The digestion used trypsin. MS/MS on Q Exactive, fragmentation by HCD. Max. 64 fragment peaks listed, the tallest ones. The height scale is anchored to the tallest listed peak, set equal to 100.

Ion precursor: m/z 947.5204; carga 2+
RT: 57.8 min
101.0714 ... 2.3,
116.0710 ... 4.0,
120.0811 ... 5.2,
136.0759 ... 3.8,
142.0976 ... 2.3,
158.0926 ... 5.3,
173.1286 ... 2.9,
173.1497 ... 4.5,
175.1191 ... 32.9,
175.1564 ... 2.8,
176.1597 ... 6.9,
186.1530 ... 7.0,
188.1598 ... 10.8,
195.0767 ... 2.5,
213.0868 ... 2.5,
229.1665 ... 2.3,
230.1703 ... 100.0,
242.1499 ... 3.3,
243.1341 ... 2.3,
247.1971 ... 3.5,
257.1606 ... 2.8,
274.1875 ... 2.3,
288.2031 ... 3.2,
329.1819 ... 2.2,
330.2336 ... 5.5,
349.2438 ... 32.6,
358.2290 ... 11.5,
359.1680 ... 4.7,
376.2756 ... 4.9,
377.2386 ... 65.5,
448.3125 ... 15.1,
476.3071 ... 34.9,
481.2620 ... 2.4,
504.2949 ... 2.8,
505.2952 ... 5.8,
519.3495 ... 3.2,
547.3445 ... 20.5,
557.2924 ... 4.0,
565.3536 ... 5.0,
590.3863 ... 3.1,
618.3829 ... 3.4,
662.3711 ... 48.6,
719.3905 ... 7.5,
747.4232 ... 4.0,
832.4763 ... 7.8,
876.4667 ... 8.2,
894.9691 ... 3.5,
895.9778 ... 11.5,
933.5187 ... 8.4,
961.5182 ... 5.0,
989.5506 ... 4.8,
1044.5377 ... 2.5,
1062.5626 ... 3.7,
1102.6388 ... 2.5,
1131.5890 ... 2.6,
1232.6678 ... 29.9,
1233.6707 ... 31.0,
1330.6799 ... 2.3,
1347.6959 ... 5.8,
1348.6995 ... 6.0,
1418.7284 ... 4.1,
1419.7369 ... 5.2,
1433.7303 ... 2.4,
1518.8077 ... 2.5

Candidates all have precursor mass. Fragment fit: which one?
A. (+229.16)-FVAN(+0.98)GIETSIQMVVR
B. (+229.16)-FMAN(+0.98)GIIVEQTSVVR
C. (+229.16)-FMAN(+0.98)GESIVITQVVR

Answer: A ((+229.16)-FVAN(+0.98)GIETSIQMVVR).

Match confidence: very strong, 99%
Matched peaks: 230.1703 [intact tag], 377.2386 [b1], 662.3711 [b4], 476.3071 [b2], 175.1191 [y1], 349.2438 [a1], 1233.6707 [y11 iso1], 1232.6678 [y11], 547.3445 [b3], 448.3125 [a2], 933.5187 [y8], 832.4763 [b6], 719.3905 [b5], 1348.6995 [y12 iso1], 1347.6959 [y12], 158.0926 [y1-NH3], 1419.7369 [y13 iso1], 120.0811 [Imm-F], 961.5182 [b7], 1418.7284 [y13], 1062.5626 [b8], 242.1499 [int(IQ)], 519.3495 [a3], 504.2949 [y4], 257.1606 [y2-NH3], 1131.5890 [b9-H2O], 243.1341 [int(IE)], 101.0714 [Imm-Q], 274.1875 [y2], 329.1819 [int(SIQ)]